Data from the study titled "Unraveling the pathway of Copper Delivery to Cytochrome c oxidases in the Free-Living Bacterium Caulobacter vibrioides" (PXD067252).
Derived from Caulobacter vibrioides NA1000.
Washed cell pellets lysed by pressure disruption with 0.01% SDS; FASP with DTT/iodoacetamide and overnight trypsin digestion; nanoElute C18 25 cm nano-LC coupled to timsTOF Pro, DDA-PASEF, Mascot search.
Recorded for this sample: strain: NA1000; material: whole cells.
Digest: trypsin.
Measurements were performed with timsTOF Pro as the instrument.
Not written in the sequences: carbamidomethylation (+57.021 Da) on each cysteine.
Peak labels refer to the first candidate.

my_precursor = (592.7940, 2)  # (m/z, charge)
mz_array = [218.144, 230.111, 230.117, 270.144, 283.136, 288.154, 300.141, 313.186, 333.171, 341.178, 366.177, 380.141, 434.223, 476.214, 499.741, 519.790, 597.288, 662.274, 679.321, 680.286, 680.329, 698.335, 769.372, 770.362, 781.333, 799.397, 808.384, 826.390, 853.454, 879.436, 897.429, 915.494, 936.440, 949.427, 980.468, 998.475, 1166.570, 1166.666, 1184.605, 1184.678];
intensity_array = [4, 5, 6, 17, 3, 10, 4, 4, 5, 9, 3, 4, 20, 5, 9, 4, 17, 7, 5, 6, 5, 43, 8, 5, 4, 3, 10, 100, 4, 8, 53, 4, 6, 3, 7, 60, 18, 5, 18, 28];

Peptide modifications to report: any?
No reportable modification.

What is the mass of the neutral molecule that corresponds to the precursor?
The calculation (m/z − 1.00728) × 2 returns 1183.573 Da.

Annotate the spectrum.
[(333.171, "y3"), (434.223, "y4"), (597.288, "y5"), (698.335, "y6"), (769.372, "y7"), (826.390, "y8"), (897.429, "y9"), (998.475, "y10"), (499.741, "y10(2+)"), (288.154, "b3"), (680.329, "y6-H2O"), (808.384, "y8-H2O"), (980.468, "y10-H2O"), (270.144, "b3-H2O"), (341.178, "b4-H2O"), (949.427, "b10-H2O"), (230.111, "internal-TAG"), (380.141, "internal-YTD")]

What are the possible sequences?
SVTAGATYTDAK [99%]

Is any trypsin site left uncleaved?
None present.

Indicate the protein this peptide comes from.
TonB-dependent receptor (CCNA_03249, A0A0H3CBW4), residues 708 to 719; it is shared, with other genes numbering 1.

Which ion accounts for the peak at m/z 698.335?
That's y6 at m/z 698.335, in other words the last 6 residues (TYTDAK), charge 1+.

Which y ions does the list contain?
y3, y4, y5, y6, y7, y8, y9 and y10.